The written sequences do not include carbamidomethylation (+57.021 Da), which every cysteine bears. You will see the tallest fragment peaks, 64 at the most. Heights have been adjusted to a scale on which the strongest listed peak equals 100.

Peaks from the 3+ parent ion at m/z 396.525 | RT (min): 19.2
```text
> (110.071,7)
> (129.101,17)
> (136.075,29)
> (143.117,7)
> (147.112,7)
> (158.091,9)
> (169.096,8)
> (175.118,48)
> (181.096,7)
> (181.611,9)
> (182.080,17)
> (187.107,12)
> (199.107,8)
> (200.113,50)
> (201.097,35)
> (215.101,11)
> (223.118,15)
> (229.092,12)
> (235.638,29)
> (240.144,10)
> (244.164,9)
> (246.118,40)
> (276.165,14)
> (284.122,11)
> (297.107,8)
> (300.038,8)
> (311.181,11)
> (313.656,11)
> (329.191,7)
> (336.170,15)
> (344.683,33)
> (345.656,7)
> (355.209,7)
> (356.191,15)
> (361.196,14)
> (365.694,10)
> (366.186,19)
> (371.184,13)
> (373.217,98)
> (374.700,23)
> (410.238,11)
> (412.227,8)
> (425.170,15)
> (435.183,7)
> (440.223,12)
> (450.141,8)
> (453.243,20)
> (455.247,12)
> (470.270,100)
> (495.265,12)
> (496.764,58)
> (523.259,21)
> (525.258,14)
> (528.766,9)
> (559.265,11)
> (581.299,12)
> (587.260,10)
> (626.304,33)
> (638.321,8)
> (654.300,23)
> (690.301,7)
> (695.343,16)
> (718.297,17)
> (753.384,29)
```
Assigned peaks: 175.118 (y1 +R), 276.165 (y2 +T), 373.217 (y3 +P), 470.270 (y4 +P), 235.638 (y4(2+)), 753.384 (y7 +PGE), 455.247 (y8(2+) +R), 528.766 (y9(2+) +M[Oxidation]), 435.183 (b3 +MM[Oxidation]R), 718.297 (b6 +PGE), 158.091 (y1-17), 355.209 (y3-18), 356.191 (y3-17), 453.243 (y4-17), 581.299 (y5-18), 638.321 (y6-18), 496.764 (y9-64(2+)), 371.184 (b3-64), 525.258 (b5-64), 654.300 (b6-64), 690.301 (a6), 284.122 (PGE internal), 311.181 (RPG internal), 440.223 (RPGE internal)
Top candidate: MM[Oxidation]RPGEPPTR
P(correct): 0.75
Competing matches: M[Oxidation]MRPGEPPTR [0.20]
Measured neutral mass: 1186.553 Da

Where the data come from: Proteins were subjected to digestion with trypsin. The mass spectrometer used was Orbitrap Fusion Lumos, with HCD as the fragmentation method.